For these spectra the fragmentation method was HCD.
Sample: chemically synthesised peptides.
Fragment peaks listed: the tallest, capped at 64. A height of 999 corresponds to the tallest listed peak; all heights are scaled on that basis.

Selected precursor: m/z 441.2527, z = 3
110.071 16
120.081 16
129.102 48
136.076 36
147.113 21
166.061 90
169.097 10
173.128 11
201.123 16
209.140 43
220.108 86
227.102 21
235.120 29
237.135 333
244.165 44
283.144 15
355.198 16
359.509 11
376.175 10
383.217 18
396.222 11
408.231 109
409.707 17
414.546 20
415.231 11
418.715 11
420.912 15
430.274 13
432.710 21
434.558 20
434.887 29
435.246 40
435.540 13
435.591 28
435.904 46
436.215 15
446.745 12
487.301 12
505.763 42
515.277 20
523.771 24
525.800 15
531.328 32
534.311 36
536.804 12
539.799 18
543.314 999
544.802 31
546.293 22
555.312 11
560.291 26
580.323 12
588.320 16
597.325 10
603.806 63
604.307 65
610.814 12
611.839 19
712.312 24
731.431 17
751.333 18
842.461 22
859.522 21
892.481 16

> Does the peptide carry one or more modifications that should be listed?
No.

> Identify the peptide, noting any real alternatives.
* VHPEKSLSSLPK | 0.99

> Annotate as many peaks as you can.
543.314 (y10^2), 237.135 (b2), 408.231 (y11^3), 129.102 (y1-H2O), 244.165 (y2), 209.140 (a2), 435.246 (prec-H2O^3), 534.311 (y10-H2O^2), 235.120 (internal-HP), 147.113 (y1), 859.522 (y8), 227.102 (internal-PE), 611.839 (y11^2), 539.799 (b10^2), 731.431 (y7), 110.071 (immonium H), 201.123 (internal-SL), 355.198 (internal-PEK), 588.320 (b11^2), 173.128 (internal-SL-CO), 396.222 (b7^2), 555.312 (internal-PEKSL)